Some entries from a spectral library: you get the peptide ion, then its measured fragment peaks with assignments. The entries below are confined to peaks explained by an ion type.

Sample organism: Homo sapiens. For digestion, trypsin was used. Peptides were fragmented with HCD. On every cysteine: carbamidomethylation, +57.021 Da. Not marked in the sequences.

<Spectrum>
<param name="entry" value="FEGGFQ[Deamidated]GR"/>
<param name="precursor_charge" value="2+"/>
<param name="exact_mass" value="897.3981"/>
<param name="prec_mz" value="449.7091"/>
<mz_values>120.082 158.094 175.121 215.116 232.143 249.126 262.121 277.122 334.143 361.187 391.165 508.257 565.279 605.277 622.302 733.335 751.346</mz_values>
<intensity_values>754 25 34 15 116 489 21 156 21 49 20 33 58 25 999 74 240</intensity_values>
<assignment>"imm(F)" "y1-NH3" "y1" "y2-NH3" "y2" "a2" "int. GGF" "b2" "b3" "y3" "b4" "y4" "y5" "y6-NH3" "y6" "y7-H2O" "y7"</assignment>
</Spectrum>
Posterior probability: 99%

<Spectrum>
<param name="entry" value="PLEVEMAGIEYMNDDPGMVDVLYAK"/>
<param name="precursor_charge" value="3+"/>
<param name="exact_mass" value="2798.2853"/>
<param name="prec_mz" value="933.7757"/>
<mz_values>129.103 130.087 136.077 147.114 155.083 183.150 201.125 211.144 213.089 218.151 293.115 340.188 381.218 439.256 494.300 500.219 546.795 568.303 699.344 708.391 807.468 827.402 940.491 995.524 1069.531 1092.583 1207.599 1436.695</mz_values>
<intensity_values>107 51 634 143 87 65 90 84 67 168 109 108 283 144 275 316 458 125 103 115 163 394 305 131 489 999 298 152</intensity_values>
<assignment>"y1-H2O" "y1-NH3" "imm(Y)" "y1" "int. PG" "a2" "y2-NH3" "b2" "int. DP" "y2" "int. EY" "b3" "y3" "b4" "y4" "int. PGMVD" "y10++" "b5" "b6" "y6" "y7" "b8" "b9" "y9" "b10" "y10" "y11" "y13"</assignment>
</Spectrum>
Posterior probability: 99%